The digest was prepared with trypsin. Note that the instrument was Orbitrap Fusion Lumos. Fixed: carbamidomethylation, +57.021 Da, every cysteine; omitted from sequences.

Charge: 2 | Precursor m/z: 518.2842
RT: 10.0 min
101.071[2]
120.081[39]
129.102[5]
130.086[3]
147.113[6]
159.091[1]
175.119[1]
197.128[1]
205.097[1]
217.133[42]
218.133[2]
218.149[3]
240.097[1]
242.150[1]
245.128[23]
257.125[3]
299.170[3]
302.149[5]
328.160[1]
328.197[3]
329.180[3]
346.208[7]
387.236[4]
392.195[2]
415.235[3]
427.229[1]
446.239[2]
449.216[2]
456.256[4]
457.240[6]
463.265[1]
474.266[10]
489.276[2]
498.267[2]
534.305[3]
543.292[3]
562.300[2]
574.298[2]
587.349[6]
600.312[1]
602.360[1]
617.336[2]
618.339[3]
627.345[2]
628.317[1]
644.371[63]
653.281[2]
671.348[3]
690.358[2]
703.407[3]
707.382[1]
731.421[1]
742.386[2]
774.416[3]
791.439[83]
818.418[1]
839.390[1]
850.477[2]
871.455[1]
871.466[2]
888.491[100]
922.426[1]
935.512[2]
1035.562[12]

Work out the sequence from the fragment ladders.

The 2+ precursor ion, m/z 518.2842, has neutral mass 1034.554 Da.

Take water plus a proton (19.018) as the start and read the y series from the C-terminus:
y1 147.113: +128.095 = K
y2 218.149: +71.036 = A
y3 346.208: +128.059 = Q
y4 474.266: +128.058 = Q
y5 587.349: +113.083 = L/I
y6 644.371: +57.022 = G
y7 791.439: +147.068 = F
y8 888.491: +97.052 = P
The last y ion falls 147.07 short of MH+, which corresponds to F

b series (read from the N-terminus; start 1.007, a proton):
b2 245.128: +244.121 = maybe F + P, or L/I + M; order not shown
b3 392.195: +147.067 = F
b4 449.216: +57.021 = G
b5 562.300: +113.084 = L/I
b6 690.358: +128.058 = Q
b7 818.418: +128.060 = Q
Difference between MH+ less water and the last b ion: 199.13 = maybe A + K; order not shown

The peptide matched here is FPFGIQQAK; its mass is calculated as 1034.555 Da. The ladders do not distinguish L from I.

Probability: 0.99
Peak identities: 101.071 Imm-Q, 120.081 Imm-F, 129.102 y1-H2O, 130.086 y1-NH3, 147.113 y1, 205.097 internal FG, 217.133 a2, 218.149 y2, 242.150 internal IQ, 245.128 b2, 257.125 internal QQ, 299.170 internal GIQ, 302.149 internal PFG, 328.160 internal QQA, 328.197 y3-H2O, 329.180 y3-NH3, 346.208 y3, 392.195 b3, 415.235 internal PFGI, 427.229 internal GIQQ, 446.239 internal FGIQ, 449.216 b4, 456.256 y4-H2O, 457.240 y4-NH3, 474.266 y4, 534.305 a5, 543.292 internal PFGIQ, 562.300 b5, 587.349 y5, 627.345 y6-NH3, 644.371 y6, 671.348 internal PFGIQQ, 690.358 b6, 774.416 y7-NH3, 791.439 y7, 818.418 b7, 871.466 y8-NH3, 888.491 y8, 1035.562 parent